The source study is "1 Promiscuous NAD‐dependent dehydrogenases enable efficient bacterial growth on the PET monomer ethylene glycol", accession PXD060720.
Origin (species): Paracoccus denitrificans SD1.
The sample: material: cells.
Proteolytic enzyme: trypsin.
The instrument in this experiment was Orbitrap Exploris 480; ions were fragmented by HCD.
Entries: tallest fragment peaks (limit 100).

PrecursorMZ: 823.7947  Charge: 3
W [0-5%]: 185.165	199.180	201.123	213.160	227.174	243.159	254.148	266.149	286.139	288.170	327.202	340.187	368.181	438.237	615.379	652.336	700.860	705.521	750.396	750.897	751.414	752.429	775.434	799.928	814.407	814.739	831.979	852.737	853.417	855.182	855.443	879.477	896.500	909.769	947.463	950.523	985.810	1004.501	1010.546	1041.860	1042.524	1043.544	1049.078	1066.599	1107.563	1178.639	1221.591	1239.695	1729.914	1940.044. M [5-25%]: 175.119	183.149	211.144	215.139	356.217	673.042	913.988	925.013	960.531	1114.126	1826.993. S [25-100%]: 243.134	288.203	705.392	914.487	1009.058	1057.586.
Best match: IELPPAGELGPRPVEAEVVLDIR [99%]
Formula: C111H185N29O34 | Calculated mass: 2468.3639 Da | Matched intensity: 77% | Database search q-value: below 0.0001 | Source protein: Alpha-2-macroglobulin domain protein (Pden_2364, A1B4L0) | Position in protein: 798-820 | Order not shown by the fragments: G10-R12, P13-V18, V19-D21
Fragment matches: y1 at 175.119; y2 at 288.203; y5 at 615.379; y11 at 1239.695; y14++ at 775.434; y15++ at 831.979; y16++ at 896.500; y17++ at 925.013; y18++ at 960.531; y19++ at 1009.058; y20++ at 1057.586; y21++ at 1114.126; y22++ at 1178.639; b2 at 243.134; b3 at 356.217; y20-NH3++ at 1049.078; b14-NH3++ at 705.392; a2 at 215.139; int(LP-CO) at 183.149; int(VL-CO) at 185.165; int(LP) at 211.144; int(VL) at 213.160; int(PPA) at 266.149; int(ELP) at 340.187